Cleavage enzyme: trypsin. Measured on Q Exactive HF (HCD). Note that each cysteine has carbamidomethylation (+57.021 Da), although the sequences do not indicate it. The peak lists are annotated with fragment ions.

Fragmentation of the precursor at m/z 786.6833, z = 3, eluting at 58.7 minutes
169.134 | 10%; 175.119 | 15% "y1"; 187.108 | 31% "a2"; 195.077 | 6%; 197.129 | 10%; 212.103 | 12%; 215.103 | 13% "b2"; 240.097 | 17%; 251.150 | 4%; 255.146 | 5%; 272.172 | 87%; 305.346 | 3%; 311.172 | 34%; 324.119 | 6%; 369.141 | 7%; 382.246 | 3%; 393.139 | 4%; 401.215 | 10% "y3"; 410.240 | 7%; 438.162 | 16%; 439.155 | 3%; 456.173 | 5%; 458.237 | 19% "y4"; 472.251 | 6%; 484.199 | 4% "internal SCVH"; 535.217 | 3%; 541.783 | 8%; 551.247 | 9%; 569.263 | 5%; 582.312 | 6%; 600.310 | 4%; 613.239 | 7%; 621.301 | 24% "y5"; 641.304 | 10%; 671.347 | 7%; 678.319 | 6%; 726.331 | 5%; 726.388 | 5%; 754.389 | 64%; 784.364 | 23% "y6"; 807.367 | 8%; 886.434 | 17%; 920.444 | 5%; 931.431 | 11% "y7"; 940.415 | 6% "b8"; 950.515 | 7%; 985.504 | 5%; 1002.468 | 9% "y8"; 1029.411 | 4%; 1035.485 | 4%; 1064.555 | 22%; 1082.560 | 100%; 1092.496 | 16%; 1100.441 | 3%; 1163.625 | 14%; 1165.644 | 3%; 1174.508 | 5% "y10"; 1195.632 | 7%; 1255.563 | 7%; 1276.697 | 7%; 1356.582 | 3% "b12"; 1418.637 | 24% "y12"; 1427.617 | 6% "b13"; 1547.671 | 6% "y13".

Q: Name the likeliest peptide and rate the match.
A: DVLSCVHEPFGDAFYYGPER
How sure: fairly confident, 85%
Could also be: something else [doubtful, 15%]
Likely also present: HLGFDAIPVNVIPVSQAQAPER, charge 3, m/z 786.76; its peaks: b2 251.15, y4 472.25, y5 600.31, b6 641.30, y6 671.35, b7 754.39, y8 886.43, b9 950.52, y9 985.50, b10 1064.56, y10 1082.56, b11 1163.63, b12 1276.70